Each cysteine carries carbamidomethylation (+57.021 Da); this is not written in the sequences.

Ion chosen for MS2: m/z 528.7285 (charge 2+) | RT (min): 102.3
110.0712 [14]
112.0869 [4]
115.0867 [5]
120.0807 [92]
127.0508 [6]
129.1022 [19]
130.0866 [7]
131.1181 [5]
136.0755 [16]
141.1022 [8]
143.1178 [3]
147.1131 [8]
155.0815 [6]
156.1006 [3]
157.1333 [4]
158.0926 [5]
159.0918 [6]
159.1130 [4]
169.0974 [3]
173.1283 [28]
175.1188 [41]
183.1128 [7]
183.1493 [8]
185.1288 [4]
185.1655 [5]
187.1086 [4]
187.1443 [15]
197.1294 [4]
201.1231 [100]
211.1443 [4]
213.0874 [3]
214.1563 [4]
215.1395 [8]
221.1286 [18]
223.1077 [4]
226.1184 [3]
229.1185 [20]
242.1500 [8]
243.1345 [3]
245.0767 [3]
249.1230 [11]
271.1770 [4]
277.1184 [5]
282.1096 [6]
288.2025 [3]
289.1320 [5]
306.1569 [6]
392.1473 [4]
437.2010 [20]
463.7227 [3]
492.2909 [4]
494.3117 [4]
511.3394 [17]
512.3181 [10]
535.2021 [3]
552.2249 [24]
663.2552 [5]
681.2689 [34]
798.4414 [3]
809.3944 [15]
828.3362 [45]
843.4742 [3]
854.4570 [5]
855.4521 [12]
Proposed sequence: DLFEDMMR 99%
PTMs: none
Calculated mass: 1055.4416 Da
Precursor error: +0.8 ppm
Cleavages seen: 6 of 7
Residues whose order the peaks leave open: D1-L2
Fragment ions:
110.0712 [14] [?]
112.0869 [4] [Imm-R-17]
115.0867 [5] [?]
120.0807 [92] [Imm-F]
127.0508 [6] [?]
129.1022 [19] [?]
130.0866 [7] [?]
131.1181 [5] [?]
136.0755 [16] [?]
141.1022 [8] [?]
143.1178 [3] [?]
147.1131 [8] [?]
155.0815 [6] [?]
156.1006 [3] [?]
157.1333 [4] [?]
158.0926 [5] [y1-17]
159.0918 [6] [?]
159.1130 [4] [?]
169.0974 [3] [?]
173.1283 [28] [?]
175.1188 [41] [y1]
183.1128 [7] [?]
183.1493 [8] [?]
185.1288 [4] [?]
185.1655 [5] [?]
187.1086 [4] [?]
187.1443 [15] [?]
197.1294 [4] [?]
201.1231 [100] [a2]
211.1443 [4] [?]
213.0874 [3] [?]
214.1563 [4] [?]
215.1395 [8] [?]
221.1286 [18] [?]
223.1077 [4] [?]
226.1184 [3] [?]
229.1185 [20] [b2]
242.1500 [8] [?]
243.1345 [3] [?]
245.0767 [3] [int(ED)]
249.1230 [11] [int(FE-28)]
271.1770 [4] [?]
277.1184 [5] [int(FE)]
282.1096 [6] [?]
288.2025 [3] [?]
289.1320 [5] [y2-17]
306.1569 [6] [y2]
392.1473 [4] [int(FED)]
437.2010 [20] [y3]
463.7227 [3] [?]
492.2909 [4] [?]
494.3117 [4] [?]
511.3394 [17] [?]
512.3181 [10] [?]
535.2021 [3] [y4-17]
552.2249 [24] [y4]
663.2552 [5] [y5-18]
681.2689 [34] [y5]
798.4414 [3] [?]
809.3944 [15] [?]
828.3362 [45] [y6]
843.4742 [3] [?]
854.4570 [5] [?]
855.4521 [12] [?]

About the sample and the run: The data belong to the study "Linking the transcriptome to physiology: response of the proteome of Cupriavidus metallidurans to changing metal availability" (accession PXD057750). The sample was sourced from Cupriavidus metallidurans CH34. The sample: medium: Tris-buffered mineral salt medium with sodium gluconate. Cleaved with trypsin. The mass spectrometer used was Orbitrap Exploris 480, with HCD as the fragmentation method.